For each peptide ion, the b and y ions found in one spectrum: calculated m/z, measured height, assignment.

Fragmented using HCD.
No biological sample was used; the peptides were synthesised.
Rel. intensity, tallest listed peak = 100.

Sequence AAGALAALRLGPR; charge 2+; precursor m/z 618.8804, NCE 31
    271.140		100 <b(4)>
    200.103		61 <b(3)>
    384.224		48 <b(5)>
    356.235		46 <y(6)^2+>
    442.277		42 <y(4)>
    175.119		37 <y(1)>
    547.843		37 <y(11)^2+>
    329.193		33 <y(3)>
    455.261		33 <b(6)>
    427.272		25 <y(8)^2+>
    795.484		25 <b(9)>
    598.378		24 <y(5)>
    143.081		22 <b(2)>
    583.362		22 <y(12)^2+>
    853.537		22 <y(8)>
    483.814		17 <y(9)^2+>
    526.298		17 <b(7)>
    966.621		16 <y(9)>
    1062.642		16 <b(12)>
    272.172		14 <y(2)>
    965.589		14 <b(11)>
    782.500		13 <y(7)>
    519.333		12 <y(10)^2+>
    908.568		11 <b(10)>
    711.462		8 <y(6)>
    391.753		7 <y(7)^2+>
    639.382		7 <b(8)>
    1094.679		5 <y(11)>

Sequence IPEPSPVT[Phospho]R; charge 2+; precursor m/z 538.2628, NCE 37
    211.144		100 <b(2)>
    736.339		65 <y(6)>
    175.119		39 <y(1)>
    340.187		38 <b(3)>
    368.673		17 <y(6)^2+>
    552.254		14 <y(4)>
    481.721		6 <y(8)^2+>
    962.434		6 <y(8)>

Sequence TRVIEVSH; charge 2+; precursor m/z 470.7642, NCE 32
    156.077		100 <y(1)>
    599.351		60 <b(5)>
    785.452		46 <b(7)>
    243.109		35 <y(2)>
    698.420		29 <b(6)>
    470.309		7 <b(4)>
    258.156		6 <b(2)>
    342.177		4 <y(3)>
    357.224		3 <b(3)>
    584.304		3 <y(5)>
    683.372		3 <y(6)>

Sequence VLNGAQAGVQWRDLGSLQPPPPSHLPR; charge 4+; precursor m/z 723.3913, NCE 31
    499.283		100 <y(9)^2+>
    997.558		64 <y(9)>
    900.505		37 <y(8)>
    803.452		32 <y(7)>
    402.230		24 <y(7)^2+>
    450.756		24 <y(8)^2+>
    213.160		16 <b(2)>
    706.399		12 <y(6)>
    327.203		5 <b(3)>
    711.378		4 <b(8)>
    826.929		4 <b(16)^2+>
    691.881		3 <y(13)^2+>
    883.471		3 <b(17)^2+>
    938.505		3 <b(10)>
    1125.616		3 <y(10)>
    175.119		2 <y(1)>
    272.172		2 <y(2)>
    353.703		2 <y(6)^2+>
    455.261		2 <b(5)>
    583.320		2 <b(6)>
    654.357		2 <b(7)>
    698.360		2 <b(13)^2+>
    746.403		2 <y(20)^3+>
    855.454		2 <y(24)^3+>
    947.500		2 <b(18)^2+>
    1119.101		2 <y(20)^2+>
    1154.619		2 <y(21)^2+>